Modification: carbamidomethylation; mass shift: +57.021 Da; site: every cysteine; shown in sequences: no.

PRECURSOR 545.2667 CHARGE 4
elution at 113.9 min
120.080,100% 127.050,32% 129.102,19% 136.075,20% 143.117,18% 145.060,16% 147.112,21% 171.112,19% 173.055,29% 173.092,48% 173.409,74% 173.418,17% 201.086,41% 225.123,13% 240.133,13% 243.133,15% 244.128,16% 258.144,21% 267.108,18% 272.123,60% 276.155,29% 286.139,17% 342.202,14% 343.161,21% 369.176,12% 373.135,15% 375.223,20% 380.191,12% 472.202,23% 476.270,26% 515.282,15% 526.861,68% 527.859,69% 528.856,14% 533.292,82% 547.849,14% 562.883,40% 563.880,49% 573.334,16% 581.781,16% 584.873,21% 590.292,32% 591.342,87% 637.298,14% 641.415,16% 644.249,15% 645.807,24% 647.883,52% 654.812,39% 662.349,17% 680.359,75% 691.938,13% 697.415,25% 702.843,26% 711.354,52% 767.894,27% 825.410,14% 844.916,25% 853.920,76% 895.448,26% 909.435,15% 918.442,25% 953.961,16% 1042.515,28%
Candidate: GDVAEGDLIEHFSQFGTVEK, confident
PTMs: none
Chemical formula: C96H144N24O34
Precursor error: +4.6 ppm
Share of listed intensity explained: 66%
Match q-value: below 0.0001
Precursor neutral mass: 2177.038 Da
Ions assigned: F immonium at 120.080, y5 at 533.292, y15 2+ at 853.920, y6 at 680.359, b3 at 272.123, y12 2+ at 711.354, internal AE-CO at 173.092, internal AE at 201.086, y11 2+ at 654.812, y10 2+ at 590.292, y2 at 276.155, b2 at 173.055, y9 at 1042.515, y13 2+ at 767.894, y8 at 895.448, y12-NH3 2+ at 702.843, y4 at 476.270, y15-H2O 2+ at 844.916, y16 2+ at 918.442, y11-H2O 2+ at 645.807, b5 at 472.202, y1 at 147.112, y2-H2O at 258.144, b4 at 343.161, y3 at 375.223, internal VA at 171.112, y1-H2O at 129.102, internal EH at 267.108, internal VA-CO at 143.117, internal DVA at 286.139, y6-H2O at 662.349, a2 at 145.060, a3 at 244.128, y10-NH3 2+ at 581.781, y17 2+ at 953.961, b7 at 644.249, y16-H2O 2+ at 909.435, internal AEGD at 373.135, y5-H2O at 515.282, internal IE at 243.133, y14 2+ at 825.410, internal DLI at 342.202, internal IE-H2O at 225.123, internal IEH at 380.191

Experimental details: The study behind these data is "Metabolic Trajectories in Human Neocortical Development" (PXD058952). Material from Homo sapiens was analysed. Proteins were proteolysed with trypsin. Instrument = Orbitrap Fusion; fragmentation = HCD.